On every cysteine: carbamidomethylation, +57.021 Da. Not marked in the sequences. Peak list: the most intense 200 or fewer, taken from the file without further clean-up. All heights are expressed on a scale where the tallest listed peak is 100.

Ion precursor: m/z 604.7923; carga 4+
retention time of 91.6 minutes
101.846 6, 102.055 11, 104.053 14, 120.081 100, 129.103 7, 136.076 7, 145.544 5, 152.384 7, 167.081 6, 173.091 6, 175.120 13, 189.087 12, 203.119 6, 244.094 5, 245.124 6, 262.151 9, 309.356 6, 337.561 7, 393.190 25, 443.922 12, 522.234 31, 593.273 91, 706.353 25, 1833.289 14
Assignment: TSMDSDKIVENIETFLAEMSR
Match confidence: 90%
Mods: none; Chemical formula: C101H166N26O38S2; Calculated monoisotopic mass: 2415.1298 Da; Explained intensity: 79%; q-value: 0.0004; From protein: Large ribosomal subunit protein uL1 (rplA, A0A0B7GTZ5); Location: 174-194; Observed mass: 2415.140 Da; Residues whose order the peaks leave open: T1-S2, M3-F15
Marked peaks:
imm. E 102.055
imm. M 104.053
imm. F 120.081
y1 175.120
b2 189.087
internal EN 244.094
y2-17 245.124
y2 262.151
y3 393.190
y4 522.234
y5 593.273
y6 706.353

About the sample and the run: Conditions of this sample: material: cell pellet. The protease here was trypsin. Analysis was carried out on Q Exactive.